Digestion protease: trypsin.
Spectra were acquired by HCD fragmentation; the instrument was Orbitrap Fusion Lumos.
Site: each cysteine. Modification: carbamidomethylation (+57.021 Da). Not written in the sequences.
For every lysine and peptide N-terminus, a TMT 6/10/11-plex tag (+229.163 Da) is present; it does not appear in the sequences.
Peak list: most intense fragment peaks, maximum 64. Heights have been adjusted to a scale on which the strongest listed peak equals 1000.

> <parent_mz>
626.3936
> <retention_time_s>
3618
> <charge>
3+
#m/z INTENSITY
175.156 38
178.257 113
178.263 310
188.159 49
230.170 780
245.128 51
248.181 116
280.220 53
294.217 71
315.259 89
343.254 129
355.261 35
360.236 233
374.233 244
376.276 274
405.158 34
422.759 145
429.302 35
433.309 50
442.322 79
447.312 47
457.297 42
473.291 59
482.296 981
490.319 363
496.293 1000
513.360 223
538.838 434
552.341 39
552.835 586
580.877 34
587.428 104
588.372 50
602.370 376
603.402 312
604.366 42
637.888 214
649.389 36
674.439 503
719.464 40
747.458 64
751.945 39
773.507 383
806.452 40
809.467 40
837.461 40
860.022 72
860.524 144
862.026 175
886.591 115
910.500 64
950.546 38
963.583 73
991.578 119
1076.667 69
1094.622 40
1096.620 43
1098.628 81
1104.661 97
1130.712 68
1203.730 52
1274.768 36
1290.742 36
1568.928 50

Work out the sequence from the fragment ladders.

The precursor is at m/z 626.3936, its charge is 3+, and its neutral mass is 1876.159 Da.

The y-ion series, read from the C-terminus, with a start of 19.018 (water plus a proton):
y1 376.276: +357.258 = K(+229.16)
y2 490.319: +114.043 = N
y3 603.402: +113.083 = L/I
y4 674.439: +71.037 = A
y5 773.507: +99.068 = V
y6 886.591: +113.084 = L/I
y8 1130.712: +244.121 = maybe F + P, or L/I + M; order not shown
y9 1290.742: +160.030 = C(+57.02)
MH+ exceeds the last y ion by 586.42, corresponding to K(+229.16) with the terminal +229.16

b ladder from the N-terminus, baseline proton = 1.007:
b1 587.428: +586.421 = K(+229.16) with the terminal +229.16
b2 747.458: +160.030 = C(+57.02)
b4 991.578: +244.120 = maybe F + P, or L/I + M; order not shown
b5 1104.661: +113.083 = L/I
b6 1203.730: +99.069 = V
b7 1274.768: +71.038 = A
Whole peptide (MH+, less water) minus the last b ion: 584.39 = a gap (residues unknown)

Combined: KC[244.120]LVALNK. These steps give only the mass of each gap. Read L as L or I.

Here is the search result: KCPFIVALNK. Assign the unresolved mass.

PF weighs 244.121, for the gap of 244.120.
Its calculated mass is 1876.158 Da, and the precursor gives 1876.159.

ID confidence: 99%
Fragment ions:
230.170 → whole tag
245.128 → internal PF
294.217 → b_1++
374.233 → b_2++
376.276 → y_1+
405.158 → internal CPF
422.759 → b_3++
473.291 → y_2-NH3+
490.319 → y_2+
496.293 → b_4++
552.835 → b_5++
587.428 → b_1+
602.370 → b_6++
603.402 → y_3+
637.888 → b_7++
674.439 → y_4+
719.464 → a_2+
747.458 → b_2+
773.507 → y_5+
886.591 → y_6+
963.583 → a_4+
991.578 → b_4+
1076.667 → a_5+
1104.661 → b_5+
1130.712 → y_8+
1203.730 → b_6+
1274.768 → b_7+
1290.742 → y_9+